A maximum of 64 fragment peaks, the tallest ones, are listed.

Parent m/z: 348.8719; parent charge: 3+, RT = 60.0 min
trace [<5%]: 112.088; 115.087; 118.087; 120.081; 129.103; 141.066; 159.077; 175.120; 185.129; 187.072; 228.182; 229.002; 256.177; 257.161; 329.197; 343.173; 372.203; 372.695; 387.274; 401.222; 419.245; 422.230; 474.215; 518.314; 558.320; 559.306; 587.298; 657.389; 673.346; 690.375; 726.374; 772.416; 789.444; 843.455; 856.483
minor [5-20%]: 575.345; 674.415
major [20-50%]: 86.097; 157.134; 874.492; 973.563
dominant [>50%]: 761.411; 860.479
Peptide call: ALADRMLRV
Confidence in the match: 99%
Calculated monoisotopic mass: 1043.5910 Da
Error: +2.8 ppm
Cleavages seen: 7 of 8
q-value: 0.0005
Protein: Cyclin-O (CCNO, P22674)
Protein positions: 289-297
Species: Homo sapiens
Neutral mass: 1043.594 Da
Order not shown by the fragments: L7-R8
Annotation: y1 = 118.09, y3 = 387.27, y4 = 518.31, y5 = 674.42, y6 = 789.44, y7 = 860.48, y8 = 973.56, b2 = 185.13, y2-H2O = 256.18, y2-NH3 = 257.16, y5-NH3 = 657.39, y5-NH3^2 = 329.20, y6-NH3 = 772.42, y7-NH3 = 843.46, y7-NH3^2 = 422.23, a2 = 157.13, internal-AD-CO = 159.08, internal-AD = 187.07, internal-ADR = 343.17, internal-ADRM = 474.22, imm(L/I) = 86.10, imm(R-NH3) = 112.09

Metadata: Organism: Homo sapiens. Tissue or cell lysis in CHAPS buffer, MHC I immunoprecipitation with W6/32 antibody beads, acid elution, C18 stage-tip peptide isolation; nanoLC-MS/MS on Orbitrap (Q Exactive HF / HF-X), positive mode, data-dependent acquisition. Recorded for this sample: extract: MHC class I immunoprecipitated peptides. The experiment did not involve protease digestion of the sample.